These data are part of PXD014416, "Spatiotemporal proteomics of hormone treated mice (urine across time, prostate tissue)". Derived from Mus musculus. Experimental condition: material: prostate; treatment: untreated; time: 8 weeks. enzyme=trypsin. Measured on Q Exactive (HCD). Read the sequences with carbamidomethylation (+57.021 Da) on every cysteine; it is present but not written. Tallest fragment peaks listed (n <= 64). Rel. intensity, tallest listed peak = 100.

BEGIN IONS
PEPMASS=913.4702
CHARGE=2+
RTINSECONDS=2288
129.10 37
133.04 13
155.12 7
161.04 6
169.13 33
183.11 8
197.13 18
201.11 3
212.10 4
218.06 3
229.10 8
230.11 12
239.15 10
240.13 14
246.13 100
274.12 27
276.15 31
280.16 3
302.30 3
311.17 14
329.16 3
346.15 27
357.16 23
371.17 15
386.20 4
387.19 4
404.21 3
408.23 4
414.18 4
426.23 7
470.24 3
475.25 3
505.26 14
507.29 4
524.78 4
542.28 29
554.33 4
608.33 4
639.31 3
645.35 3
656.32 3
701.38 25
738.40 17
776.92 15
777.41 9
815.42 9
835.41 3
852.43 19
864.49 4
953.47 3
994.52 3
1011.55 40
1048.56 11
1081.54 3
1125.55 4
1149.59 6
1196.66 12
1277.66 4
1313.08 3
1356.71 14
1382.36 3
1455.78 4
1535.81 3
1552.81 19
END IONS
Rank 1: CLPVCGKPVNPVTQKE
P(correct): 99%
Other candidates: -
PTMs: only the fixed ones | Chemical formula: C78H132N22O24S2 | Calculated mass: 1824.9226 Da | Share of listed intensity explained: 73% | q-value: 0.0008 | Cleavage: one end was not made by the enzyme
Peaks accounted for:
| m/z | ion |
|---|---|
| 133.04 | a1 |
| 169.13 | int(PV-CO) |
| 197.13 | int(PV) |
| 212.10 | int(NP) |
| 218.06 | int(CG) |
| 230.11 | int(TQ) |
| 246.13 | a2 |
| 274.12 | b2 |
| 276.15 | y2 |
| 311.17 | int(PVN) |
| 346.15 | int(CGK) |
| 357.16 | int(PVC) |
| 371.17 | b3 |
| 386.20 | y3-H2O |
| 387.19 | y3-NH3 |
| 404.21 | y3 |
| 408.23 | int(PVNP) |
| 414.18 | int(PVCG) |
| 426.23 | int(PVTQ) |
| 470.24 | b4 |
| 505.26 | y4 |
| 507.29 | int(PVNPV) |
| 542.28 | int(PVCGK) |
| 554.33 | int(PVTQK) |
| 701.38 | y6 |
| 776.92 | y14(2+) |
| 815.42 | y7 |
| 994.52 | y9-NH3 |
| 1011.55 | y9 |
| 1125.55 | b10 |
| 1196.66 | y11 |
| 1356.71 | y12 |
| 1455.78 | y13 |
| 1535.81 | y14-NH3 |
| 1552.81 | y14 |